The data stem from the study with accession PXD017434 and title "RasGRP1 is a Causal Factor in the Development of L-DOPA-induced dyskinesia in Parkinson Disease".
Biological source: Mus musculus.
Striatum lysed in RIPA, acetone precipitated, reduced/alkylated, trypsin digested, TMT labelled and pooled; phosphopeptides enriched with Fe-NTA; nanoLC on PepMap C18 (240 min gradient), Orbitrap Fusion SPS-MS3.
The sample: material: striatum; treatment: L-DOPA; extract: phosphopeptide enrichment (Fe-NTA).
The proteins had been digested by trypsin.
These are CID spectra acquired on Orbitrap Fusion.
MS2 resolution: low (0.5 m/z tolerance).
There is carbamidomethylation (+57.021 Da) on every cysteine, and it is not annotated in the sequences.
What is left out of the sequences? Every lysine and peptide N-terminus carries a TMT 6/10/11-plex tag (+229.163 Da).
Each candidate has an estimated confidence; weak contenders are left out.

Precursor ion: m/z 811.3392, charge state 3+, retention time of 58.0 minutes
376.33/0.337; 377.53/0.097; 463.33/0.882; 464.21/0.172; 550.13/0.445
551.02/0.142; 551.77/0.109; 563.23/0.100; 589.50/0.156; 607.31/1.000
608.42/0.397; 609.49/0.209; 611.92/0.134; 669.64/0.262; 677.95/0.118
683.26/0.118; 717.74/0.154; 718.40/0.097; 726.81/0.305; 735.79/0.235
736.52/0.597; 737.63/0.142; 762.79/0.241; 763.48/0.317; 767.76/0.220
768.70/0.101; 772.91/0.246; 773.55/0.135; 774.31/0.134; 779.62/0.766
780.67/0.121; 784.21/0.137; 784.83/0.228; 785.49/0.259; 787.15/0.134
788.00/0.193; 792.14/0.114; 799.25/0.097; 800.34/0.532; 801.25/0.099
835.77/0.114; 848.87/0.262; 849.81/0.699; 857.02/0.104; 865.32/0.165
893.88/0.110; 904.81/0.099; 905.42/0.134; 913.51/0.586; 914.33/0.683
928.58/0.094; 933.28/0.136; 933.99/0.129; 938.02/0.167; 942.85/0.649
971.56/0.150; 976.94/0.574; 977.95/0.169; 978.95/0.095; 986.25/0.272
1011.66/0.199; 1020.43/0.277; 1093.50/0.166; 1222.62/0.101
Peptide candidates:
1. HS[Phospho]LDSDEEDDDEEGSSK | fair, 65%
2. HSLDS[Phospho]DEEDDDEEGSSK | speculative, 35%
From protein: CD2 antigen cytoplasmic tail-binding protein 2 (Cd2bp2, Q9CWK3) | Precursor neutral mass: 2430.996 Da
Annotation, taking the likeliest candidate: y1 = 376.33, y2 = 463.33, y2+i = 464.21, y3 = 550.13, y3+i = 551.02, y4 = 607.31, y4+i = 608.42, b8^2 = 611.92, b10-98^2 = 677.95, b10^2 = 726.81, y5 = 736.52, y5+i = 737.63, y13^2 = 835.77, b12^2 = 848.87, y6 = 865.32, b13^2 = 913.51, b7 = 1093.50, b8 = 1222.62